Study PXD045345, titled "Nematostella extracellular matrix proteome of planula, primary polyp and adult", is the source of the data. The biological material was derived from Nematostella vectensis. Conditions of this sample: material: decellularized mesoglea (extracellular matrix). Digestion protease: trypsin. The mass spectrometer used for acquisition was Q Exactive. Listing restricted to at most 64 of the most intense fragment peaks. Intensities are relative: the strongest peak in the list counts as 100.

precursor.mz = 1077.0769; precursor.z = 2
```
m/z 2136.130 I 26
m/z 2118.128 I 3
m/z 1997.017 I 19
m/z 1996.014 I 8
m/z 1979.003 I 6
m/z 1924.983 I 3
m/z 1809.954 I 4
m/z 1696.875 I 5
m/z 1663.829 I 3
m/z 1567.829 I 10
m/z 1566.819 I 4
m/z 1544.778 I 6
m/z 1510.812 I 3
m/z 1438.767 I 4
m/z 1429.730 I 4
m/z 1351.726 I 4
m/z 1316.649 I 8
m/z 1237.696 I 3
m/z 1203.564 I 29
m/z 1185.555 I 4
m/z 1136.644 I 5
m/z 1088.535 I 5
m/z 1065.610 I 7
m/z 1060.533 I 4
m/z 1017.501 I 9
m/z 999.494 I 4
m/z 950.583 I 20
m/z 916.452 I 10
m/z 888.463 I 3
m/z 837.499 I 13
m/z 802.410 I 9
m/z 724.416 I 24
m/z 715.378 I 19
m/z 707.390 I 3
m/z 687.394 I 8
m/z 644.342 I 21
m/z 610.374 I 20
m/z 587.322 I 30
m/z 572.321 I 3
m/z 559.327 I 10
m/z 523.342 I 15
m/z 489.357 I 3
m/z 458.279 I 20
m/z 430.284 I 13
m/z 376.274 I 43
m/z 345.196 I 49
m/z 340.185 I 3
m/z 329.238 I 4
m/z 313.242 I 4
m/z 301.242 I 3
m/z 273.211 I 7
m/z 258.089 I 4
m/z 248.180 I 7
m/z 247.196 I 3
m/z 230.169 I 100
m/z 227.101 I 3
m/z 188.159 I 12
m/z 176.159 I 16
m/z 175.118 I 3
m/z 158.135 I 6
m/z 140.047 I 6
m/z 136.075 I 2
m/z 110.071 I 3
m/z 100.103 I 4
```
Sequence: (+229.16)-DLEGASNTADLLNSFK(+229.16) (confidence 0.99)
Mods: a TMT 6/10/11-plex tag on the N-terminus and a TMT 6/10/11-plex tag on K16
Molecular formula: C88[13C]8H155N21[15N]2O32
From protein: Catenin alpha (NEMVEDRAFT_v1g82641, A7RIF5)
Protein positions: 148-163
Order taken from the database: none
Annotation:
230.169: intact tag
345.196: b1
376.274: y1
430.284: a2
458.279: b2
523.342: y2
559.327: a3
587.322: b3
610.374: y3
644.342: b4
707.390: y4-NH3
715.378: b5
724.416: y4
802.410: b6
837.499: y5
888.463: a7
916.452: b7
950.583: y6
999.494: b8-H2O
1017.501: b8
1065.610: y7
1088.535: b9
1136.644: y8
1185.555: b10-H2O
1203.564: b10
1237.696: y9
1316.649: b11
1351.726: y10
1429.730: b12
1438.767: y11
1566.819: y13